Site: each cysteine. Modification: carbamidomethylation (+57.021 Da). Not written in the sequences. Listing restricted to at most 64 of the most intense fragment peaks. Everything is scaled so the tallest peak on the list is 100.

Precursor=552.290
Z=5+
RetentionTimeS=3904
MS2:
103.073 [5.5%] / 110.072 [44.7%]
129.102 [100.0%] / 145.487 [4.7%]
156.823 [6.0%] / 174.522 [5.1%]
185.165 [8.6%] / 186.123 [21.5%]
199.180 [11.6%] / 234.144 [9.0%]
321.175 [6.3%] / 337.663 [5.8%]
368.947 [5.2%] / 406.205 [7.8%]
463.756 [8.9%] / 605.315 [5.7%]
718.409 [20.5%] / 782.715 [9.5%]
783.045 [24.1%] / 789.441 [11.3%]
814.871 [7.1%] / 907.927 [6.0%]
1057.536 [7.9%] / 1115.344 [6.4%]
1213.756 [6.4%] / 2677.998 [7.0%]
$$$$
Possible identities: {"ILGKPVMERWETPYMHALAAAASSK": "90%"}
Modifications: none; Calculated monoisotopic mass: 2756.4142 Da; Cleavages seen: 8 of 24; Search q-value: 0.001; Observed mass: 2756.414 Da; Residues whose order the peaks leave open: I1-K4, P5-Y14, S24-K25
Assignments: imm(H) = 110.07, y1-18 = 129.10, a2 = 199.18, y2 = 234.14, y3 = 321.18, y10(2+) = 463.76, y7 = 605.32, y8 = 718.41, y21(3+) = 782.72, y21(3+) iso1 = 783.05, y9 = 789.44, y11 = 1057.54

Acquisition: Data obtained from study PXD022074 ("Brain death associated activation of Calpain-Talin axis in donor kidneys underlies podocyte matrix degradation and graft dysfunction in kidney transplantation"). Sample species: Homo sapiens. Conditions of this sample: run type: fraction series; material: kidney cortex biopsy, pooled; fraction: gel slice 19. Proteins were digested with trypsin. What were the spectra measured on? Q Exactive HF.